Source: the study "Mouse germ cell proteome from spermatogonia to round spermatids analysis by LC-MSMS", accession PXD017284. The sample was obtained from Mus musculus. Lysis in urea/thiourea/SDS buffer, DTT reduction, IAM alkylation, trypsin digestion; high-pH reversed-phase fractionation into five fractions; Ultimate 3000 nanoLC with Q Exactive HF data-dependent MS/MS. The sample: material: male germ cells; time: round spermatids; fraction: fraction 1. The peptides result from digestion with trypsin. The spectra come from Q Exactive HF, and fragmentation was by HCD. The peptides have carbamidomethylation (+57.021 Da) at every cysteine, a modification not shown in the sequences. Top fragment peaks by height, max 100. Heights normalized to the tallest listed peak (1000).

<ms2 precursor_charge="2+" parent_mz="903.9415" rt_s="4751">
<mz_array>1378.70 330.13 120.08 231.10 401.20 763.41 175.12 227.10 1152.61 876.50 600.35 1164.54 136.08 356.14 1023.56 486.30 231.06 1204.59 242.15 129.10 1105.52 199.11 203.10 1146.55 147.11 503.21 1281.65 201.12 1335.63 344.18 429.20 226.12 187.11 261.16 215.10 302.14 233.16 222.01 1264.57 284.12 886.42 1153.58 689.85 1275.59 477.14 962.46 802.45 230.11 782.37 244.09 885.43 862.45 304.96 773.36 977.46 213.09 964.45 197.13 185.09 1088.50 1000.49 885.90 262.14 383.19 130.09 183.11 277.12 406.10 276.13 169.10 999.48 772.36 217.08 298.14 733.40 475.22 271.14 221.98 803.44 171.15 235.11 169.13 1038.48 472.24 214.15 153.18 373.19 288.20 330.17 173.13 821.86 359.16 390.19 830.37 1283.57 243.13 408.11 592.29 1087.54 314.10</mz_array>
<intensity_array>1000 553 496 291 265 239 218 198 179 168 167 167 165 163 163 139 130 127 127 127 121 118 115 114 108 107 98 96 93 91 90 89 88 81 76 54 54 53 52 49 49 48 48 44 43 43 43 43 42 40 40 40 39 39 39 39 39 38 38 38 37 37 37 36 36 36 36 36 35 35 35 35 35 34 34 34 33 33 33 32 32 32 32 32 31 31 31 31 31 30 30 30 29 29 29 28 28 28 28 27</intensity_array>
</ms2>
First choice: TELQMVQDEASSLLDK 90%
Mods: none | Formula: C75H127N19O30S | Mass error: -1.8 ppm | Share of listed intensity explained: 16% | Bonds covered: 10 of 15 | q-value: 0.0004 | Source protein: Family with sequence similarity 184, member A (Fam184a, E9PW83) | Residues: 310-325 | Protein's organism: Mus musculus | Order not fixed by the main ion series: T1-E2, A10-L14
Interpreted peaks: 129.10 [y1-H2O]; 130.09 [y1-NH3]; 147.11 [y1]; 203.10 [a2]; 213.09 [b2-H2O]; 231.10 [b2]; 262.14 [y2]; 344.18 [b3]; 472.24 [b4]; 733.40 [y7]; 862.45 [y8]; 977.46 [y9]; 1087.54 [y10-H2O]; 1088.50 [y10-NH3]; 1105.52 [y10]; 1204.59 [y11]; 1335.63 [y12]